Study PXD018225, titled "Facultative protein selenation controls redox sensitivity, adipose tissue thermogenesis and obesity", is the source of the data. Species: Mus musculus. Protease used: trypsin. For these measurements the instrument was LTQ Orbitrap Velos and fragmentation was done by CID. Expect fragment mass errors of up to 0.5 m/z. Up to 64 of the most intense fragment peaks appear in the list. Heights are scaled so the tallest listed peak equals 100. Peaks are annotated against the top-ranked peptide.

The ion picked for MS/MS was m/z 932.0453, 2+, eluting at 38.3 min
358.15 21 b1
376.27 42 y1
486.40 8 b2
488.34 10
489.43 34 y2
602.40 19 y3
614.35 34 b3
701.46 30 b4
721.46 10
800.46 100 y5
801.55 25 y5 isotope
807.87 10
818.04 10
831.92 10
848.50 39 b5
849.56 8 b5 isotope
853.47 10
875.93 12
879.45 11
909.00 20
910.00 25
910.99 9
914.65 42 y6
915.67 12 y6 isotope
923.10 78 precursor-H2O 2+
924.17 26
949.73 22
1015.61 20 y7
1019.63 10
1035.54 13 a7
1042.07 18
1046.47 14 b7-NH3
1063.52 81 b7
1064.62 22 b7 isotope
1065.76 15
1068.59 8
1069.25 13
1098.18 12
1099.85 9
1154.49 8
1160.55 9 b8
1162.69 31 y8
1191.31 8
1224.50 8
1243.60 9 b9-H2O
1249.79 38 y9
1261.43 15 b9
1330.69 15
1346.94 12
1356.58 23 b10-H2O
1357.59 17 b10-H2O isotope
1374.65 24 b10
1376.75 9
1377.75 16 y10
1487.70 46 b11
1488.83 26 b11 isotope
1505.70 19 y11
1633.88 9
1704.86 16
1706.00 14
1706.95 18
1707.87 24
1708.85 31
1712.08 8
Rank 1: (tmt)-QQQSFTNPTLIK(tmt)
Confidence in the match: 99%
Chemical formula: C78[13C]8H141N19[15N]2O24
Precursor error: +5.0 ppm
Backbone bonds with an ion: 11 of 11
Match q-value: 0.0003
Organism: Mus musculus
Observed mass: 1862.076 Da
Stretches of unproven order: none